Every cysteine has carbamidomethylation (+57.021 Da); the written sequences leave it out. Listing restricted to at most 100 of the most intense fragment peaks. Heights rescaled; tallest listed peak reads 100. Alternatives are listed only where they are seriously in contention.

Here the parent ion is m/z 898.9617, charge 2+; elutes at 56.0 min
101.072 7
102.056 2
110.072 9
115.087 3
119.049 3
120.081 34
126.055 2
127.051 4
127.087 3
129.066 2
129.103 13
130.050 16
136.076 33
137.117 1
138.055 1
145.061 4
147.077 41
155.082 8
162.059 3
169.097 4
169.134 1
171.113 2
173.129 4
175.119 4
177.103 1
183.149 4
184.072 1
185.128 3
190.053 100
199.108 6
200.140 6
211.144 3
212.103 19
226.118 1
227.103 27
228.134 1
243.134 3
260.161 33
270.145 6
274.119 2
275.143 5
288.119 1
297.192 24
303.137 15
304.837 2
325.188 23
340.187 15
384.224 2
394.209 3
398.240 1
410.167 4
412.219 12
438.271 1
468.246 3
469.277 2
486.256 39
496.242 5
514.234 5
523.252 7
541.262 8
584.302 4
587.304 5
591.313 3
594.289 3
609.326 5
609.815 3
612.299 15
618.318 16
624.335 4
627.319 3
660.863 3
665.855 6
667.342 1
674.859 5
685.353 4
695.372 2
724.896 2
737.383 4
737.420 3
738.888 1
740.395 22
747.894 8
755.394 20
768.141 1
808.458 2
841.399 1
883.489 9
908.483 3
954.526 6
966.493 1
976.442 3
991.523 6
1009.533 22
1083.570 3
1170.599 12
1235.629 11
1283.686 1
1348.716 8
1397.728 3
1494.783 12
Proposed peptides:
1. (+42.01)-M(+15.99)IPGGLSEAKPATPEIQ (99%)
Calculated monoisotopic mass: 1795.9026 Da
From protein: Cystatin-A (CSTA, P01040)
Position in protein: 1-17
Order not shown by the fragments: P11-A12, P14-E15
Fragment matches:
- imm Q, 101.072
- imm E, 102.056
- int PG-28, 127.087
- y1-18, 129.066
- y1-17, 130.050
- y1, 147.077
- int PG, 155.082
- a1, 162.059
- int PA, 169.097
- int GL, 171.113
- int IP-28, 183.149
- b1, 190.053
- int TP, 199.108
- int AK, 200.140
- int IP, 211.144
- int PGG, 212.103
- int PE, 227.103
- int GGL, 228.134
- y2-17, 243.134
- y2, 260.161
- int PAT, 270.145
- a2, 275.143
- int SEA, 288.119
- int AKP, 297.192
- b2, 303.137
- int IPGG, 325.188
- int PEI, 340.187
- int KPAT, 398.240
- int PGGLS, 412.219
- y4-18, 468.246
- y4, 486.256
- int PATPE, 496.242
- b5, 514.234
- int PGGLSE, 541.262
- y5, 587.304
- int PATPEI, 609.326
- b6, 627.319
- y7-18, 737.383
- y15-18(2+), 738.888
- y15(2+), 747.894
- y7, 755.394
- y8, 883.489
- y9, 954.526
- y10, 1083.570
- y11, 1170.599
- y12, 1283.686
- y14, 1397.728
- y15, 1494.783

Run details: The analysed material came from Homo sapiens. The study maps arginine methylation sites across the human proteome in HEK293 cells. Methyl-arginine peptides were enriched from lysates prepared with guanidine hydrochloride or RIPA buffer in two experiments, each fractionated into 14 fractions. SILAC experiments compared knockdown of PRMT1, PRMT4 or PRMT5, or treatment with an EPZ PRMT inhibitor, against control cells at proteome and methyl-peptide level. Recorded for this sample: strain: HEK293; material: cells; method: SILAC labelling; fraction: 01. Fragmentation method: HCD.